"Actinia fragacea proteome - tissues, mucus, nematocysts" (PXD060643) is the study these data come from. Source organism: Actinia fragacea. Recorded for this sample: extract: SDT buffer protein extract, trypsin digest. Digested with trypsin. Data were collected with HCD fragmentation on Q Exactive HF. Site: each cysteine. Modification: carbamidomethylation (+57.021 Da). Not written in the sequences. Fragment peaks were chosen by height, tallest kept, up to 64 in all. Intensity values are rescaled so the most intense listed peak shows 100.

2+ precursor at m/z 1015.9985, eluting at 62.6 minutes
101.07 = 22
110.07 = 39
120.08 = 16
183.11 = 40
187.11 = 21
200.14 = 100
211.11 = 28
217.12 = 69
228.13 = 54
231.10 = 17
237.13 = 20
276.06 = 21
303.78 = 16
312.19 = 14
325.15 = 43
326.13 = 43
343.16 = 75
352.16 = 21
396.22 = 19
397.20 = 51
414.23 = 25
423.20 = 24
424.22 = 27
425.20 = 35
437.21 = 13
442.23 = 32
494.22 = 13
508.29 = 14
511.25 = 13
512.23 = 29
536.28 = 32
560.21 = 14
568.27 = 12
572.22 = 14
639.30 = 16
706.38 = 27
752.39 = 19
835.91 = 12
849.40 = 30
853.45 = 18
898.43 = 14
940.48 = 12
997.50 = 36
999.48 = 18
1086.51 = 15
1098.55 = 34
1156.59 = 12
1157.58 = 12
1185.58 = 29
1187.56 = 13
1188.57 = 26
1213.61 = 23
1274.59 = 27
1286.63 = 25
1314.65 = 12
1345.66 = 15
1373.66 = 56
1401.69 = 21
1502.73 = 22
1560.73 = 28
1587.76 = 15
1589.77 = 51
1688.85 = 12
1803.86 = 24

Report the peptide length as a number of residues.
Length: 20 residues.

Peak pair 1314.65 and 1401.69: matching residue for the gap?
Peak-to-peak difference 87.04; matches serine (S), residue mass 87.03.

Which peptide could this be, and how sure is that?
QVDVSTSTGSFGILADHVPT [secure]

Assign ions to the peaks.
101.07 = a1 | 110.07 = H immonium | 120.08 = F immonium | 187.11 = VS internal | 200.14 = a2 | 211.11 = b2-17 | 217.12 = y2 | 228.13 = b2 | 237.13 = HV internal | 325.15 = b3-18 | 326.13 = b3-17 | 343.16 = b3 | 352.16 = DHV internal | 414.23 = a4 | 423.20 = ADHV internal | 424.22 = b4-18 | 425.20 = b4-17 | 437.21 = LADH internal | 442.23 = b4 | 511.25 = b5-18 | 512.23 = b5-17 | 568.27 = y5 | 639.30 = y6 | 752.39 = y7 | 835.91 = y17-18^2 | 849.40 = b17-18^2 | 1156.59 = y11 | 1213.61 = y12 | 1314.65 = y13 | 1401.69 = y14 | 1502.73 = y15 | 1560.73 = b16-18 | 1589.77 = y16 | 1688.85 = y17 | 1803.86 = y18